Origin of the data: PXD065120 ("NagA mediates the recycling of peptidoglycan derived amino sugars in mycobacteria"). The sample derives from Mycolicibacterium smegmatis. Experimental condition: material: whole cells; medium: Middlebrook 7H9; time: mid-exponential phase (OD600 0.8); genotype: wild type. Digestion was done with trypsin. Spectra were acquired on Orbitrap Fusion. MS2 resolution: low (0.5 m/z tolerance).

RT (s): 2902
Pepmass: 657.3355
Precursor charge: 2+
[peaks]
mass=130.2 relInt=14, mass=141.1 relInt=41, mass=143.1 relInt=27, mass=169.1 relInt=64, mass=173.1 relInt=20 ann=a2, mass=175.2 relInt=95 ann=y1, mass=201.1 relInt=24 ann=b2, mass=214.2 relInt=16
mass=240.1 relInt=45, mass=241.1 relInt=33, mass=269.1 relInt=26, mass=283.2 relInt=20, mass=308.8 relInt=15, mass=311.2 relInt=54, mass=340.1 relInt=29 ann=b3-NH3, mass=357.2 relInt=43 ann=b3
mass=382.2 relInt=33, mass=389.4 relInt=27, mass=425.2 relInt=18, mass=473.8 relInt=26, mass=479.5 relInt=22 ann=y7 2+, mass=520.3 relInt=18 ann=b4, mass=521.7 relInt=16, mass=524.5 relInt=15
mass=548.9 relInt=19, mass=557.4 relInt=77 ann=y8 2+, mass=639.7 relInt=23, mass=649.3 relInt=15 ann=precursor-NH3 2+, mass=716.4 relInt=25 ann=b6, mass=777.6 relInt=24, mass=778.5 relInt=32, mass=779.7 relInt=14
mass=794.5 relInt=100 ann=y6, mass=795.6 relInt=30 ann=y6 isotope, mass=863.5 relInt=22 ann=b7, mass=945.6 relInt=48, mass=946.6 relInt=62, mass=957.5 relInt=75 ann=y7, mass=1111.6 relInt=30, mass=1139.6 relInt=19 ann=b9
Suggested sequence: AERYPVFFER
Estimated probability: 0.99
Modified residues: none
Calculated monoisotopic mass: 1312.6564 Da
Precursor mass error: +0.0 ppm
Matched intensity: 45%
Bonds covered: 6 of 9
From protein: Methoxy mycolic acid synthase 1 (MSMEG_0913, A0QQX8)
Protein positions: 147-156
Protein's organism: Mycolicibacterium smegmatis
Observed mass: 1312.656 Da